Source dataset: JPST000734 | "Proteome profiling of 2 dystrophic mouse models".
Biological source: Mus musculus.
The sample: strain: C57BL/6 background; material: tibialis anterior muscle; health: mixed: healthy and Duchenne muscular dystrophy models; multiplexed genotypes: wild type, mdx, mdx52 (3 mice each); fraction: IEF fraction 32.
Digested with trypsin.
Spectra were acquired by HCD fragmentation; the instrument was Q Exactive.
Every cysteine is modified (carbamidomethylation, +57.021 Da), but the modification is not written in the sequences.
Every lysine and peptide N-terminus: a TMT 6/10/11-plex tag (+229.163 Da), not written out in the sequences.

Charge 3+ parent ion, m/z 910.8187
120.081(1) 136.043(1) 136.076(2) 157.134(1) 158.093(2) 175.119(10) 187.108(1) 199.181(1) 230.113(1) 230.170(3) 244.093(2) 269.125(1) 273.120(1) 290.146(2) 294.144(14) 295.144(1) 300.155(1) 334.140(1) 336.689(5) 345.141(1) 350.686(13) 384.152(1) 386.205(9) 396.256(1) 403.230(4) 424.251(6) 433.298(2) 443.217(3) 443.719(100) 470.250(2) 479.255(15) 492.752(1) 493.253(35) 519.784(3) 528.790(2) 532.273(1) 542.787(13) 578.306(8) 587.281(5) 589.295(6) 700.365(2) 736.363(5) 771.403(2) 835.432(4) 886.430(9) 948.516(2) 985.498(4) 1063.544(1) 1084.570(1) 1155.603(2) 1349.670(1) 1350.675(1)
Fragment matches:
Imm-F	120.081
y1-NH3+	158.093
y1+	175.119
int. TQ	230.113
tag ion	230.170
int. QD	244.093
y2-NH3+	273.120
y2+	290.146
b3++	294.144
int. LAD	300.155
int. FGE	334.140
int. TQD	345.141
b4++	350.686
b5++	386.205
a2+	396.256
y3+	403.230
b2+	424.251
b6++	443.719
b7++	493.253
y4+	532.273
b8++	542.787
b9++	578.306
b3+	587.281
y5+	589.295
b4+	700.365
y6+	736.363
b5+	771.403
y7+	835.432
b6+	886.430
y8+	948.516
b7+	985.498
y9+	1063.544
b8+	1084.570
b9+	1155.603
y12+	1349.670
y12+ M+1	1350.675
Candidate peptides:
1. GHM(diox)LADVVAIIGTQDIVFGEIDR: 0.90
Molecular formula: C117[13C]4H197N30[15N]O38S; Monoisotopic mass: 2729.4261 Da; Precursor error: +3.0 ppm; Matched intensity: 86%; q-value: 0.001; From protein: NADH dehydrogenase [ubiquinone] iron-sulfur protein 2, mitochondrial (Ndufs2, Q91WD5); Taxon: Mus musculus; Measured neutral mass: 2729.434 Da